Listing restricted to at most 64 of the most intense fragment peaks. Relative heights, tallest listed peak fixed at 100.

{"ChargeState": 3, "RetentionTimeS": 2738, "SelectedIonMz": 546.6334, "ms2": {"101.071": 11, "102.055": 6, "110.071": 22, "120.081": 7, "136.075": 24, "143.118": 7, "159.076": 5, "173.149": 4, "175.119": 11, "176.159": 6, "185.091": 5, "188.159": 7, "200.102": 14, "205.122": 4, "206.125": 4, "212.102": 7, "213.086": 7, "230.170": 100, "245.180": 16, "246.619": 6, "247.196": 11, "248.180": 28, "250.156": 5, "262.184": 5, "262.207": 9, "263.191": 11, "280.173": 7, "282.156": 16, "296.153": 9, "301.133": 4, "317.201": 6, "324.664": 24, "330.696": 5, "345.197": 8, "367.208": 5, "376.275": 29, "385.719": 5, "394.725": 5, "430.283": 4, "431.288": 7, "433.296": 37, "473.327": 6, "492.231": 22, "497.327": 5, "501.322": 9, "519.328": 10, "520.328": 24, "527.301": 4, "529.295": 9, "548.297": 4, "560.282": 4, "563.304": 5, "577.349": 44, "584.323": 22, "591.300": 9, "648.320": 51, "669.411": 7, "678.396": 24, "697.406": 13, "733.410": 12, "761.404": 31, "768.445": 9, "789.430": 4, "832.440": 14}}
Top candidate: [TMT6plex]-DM[Oxidation]VGIAQTGSGK[TMT6plex] (99%)
Chemical formula: C63[13C]8H122N16[15N]2O23S
Calculated monoisotopic mass: 1636.8860 Da
Precursor mass error: -4.7 ppm
Matched intensity: 58%
Backbone bonds with an ion: 11 of 11
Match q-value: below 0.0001
Protein: Probable ATP-dependent RNA helicase DDX17 (Ddx17, Q501J6)
Taxon: Mus musculus
Neutral mass: 1636.878 Da
Residues whose order the peaks leave open: none
Peak assignments: 101.071 -> imm. Q, 230.170 -> whole tag, 280.173 -> y(4)-H2O++, 317.201 -> a(1)+, 330.696 -> y(5)-H2O++, 345.197 -> b(1)+, 376.275 -> y(1)+, 394.725 -> y(6)-H2O++, 433.296 -> y(2)+, 492.231 -> b(2)+, 520.328 -> y(3)+, 527.301 -> b(3)-CH4SO+, 563.304 -> a(3)+, 577.349 -> y(4)+, 584.323 -> b(4)-CH4SO+, 591.300 -> b(3)+, 648.320 -> b(4)+, 678.396 -> y(5)+, 697.406 -> b(5)-CH4SO+, 733.410 -> a(5)+, 761.404 -> b(5)+, 768.445 -> b(6)-CH4SO+, 789.430 -> y(6)-NH3+, 832.440 -> b(6)+

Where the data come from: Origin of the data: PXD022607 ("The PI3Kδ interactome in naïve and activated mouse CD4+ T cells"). The sample was prepared from Mus musculus. Experimental condition: material: CD4+ T cell blasts; extract: streptavidin affinity purification; mixed: p110δ-AviTag vs control pull-down, unstimulated vs TCR-stimulated. Digest: trypsin. The mass spectrometer used was Q Exactive Plus, with HCD as the fragmentation method.